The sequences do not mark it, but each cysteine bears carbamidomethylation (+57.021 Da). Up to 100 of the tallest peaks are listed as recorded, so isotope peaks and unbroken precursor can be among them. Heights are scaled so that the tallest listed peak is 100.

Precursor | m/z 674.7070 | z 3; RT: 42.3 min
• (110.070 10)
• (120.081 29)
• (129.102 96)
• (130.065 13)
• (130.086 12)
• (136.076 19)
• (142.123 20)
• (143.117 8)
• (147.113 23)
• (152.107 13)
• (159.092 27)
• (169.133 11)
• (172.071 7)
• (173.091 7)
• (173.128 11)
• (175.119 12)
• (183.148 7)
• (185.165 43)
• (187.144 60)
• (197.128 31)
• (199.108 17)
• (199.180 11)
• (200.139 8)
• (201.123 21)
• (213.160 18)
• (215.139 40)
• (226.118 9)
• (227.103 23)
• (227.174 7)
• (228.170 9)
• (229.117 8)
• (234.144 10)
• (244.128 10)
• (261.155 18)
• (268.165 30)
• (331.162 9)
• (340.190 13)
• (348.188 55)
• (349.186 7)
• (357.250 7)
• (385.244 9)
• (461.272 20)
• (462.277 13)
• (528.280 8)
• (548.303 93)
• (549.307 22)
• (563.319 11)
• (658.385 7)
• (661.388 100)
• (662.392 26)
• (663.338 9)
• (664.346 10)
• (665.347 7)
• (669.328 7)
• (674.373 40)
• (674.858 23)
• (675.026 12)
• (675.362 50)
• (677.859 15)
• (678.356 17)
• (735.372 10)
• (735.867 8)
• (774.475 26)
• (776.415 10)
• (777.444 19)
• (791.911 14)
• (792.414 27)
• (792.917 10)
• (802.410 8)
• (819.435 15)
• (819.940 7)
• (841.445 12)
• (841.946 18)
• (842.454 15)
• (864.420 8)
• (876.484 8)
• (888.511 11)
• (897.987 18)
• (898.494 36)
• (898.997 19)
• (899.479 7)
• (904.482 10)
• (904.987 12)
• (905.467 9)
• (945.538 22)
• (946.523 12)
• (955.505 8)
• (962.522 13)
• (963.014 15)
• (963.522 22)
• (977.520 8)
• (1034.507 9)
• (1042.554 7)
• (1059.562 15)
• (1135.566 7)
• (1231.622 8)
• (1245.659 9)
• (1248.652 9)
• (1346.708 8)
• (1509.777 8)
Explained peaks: y1 +K 147.113, y2 +N 261.155, y3 +S 348.188, y4 +I 461.272, y5 +S 548.303, y6 +L 661.388, y7 +I 774.475, y8 +N 888.511, y9 +G 945.538, y11 +WN 1245.659, y12 +T 1346.708, y13 +Y 1509.777, y14 2+ +K 819.435, y16 2+ +AV 904.482, b2 +LT 215.139, b4 +AV 385.244, b7 +KYT 777.444, b8 +W 963.522, y1-H2O 129.102, y1-NH3 130.086, y2-NH3 244.128, y3-NH3 331.162, y10-NH3 1042.554, b2-H2O 197.128, b3-H2O 268.165, b6-H2O 658.385, a2 187.144, a4 357.250, internal NG 172.071, internal TA 173.091, internal LS-CO 173.128, internal IL-CO 199.180, internal LS 201.123, internal IL 227.174, internal VK 228.170, Y immonium 136.076, W immonium 159.092, y5 isotope 549.307, y6 isotope 662.392, y14 2+ isotope 819.940, y16 2+ isotope 904.987
Candidate peptides:
- LTAVKYTWNGNILSISNK, 99%
Modifications: none | Formula: C92H148N24O27 | Precursor mass error: +2.3 ppm | Neutral mass: 2021.099 Da | Order not fixed by the main ion series: L1-T2, A3-V4

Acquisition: The sample: run type: standard. These are HCD spectra. The peptides are synthetic standards.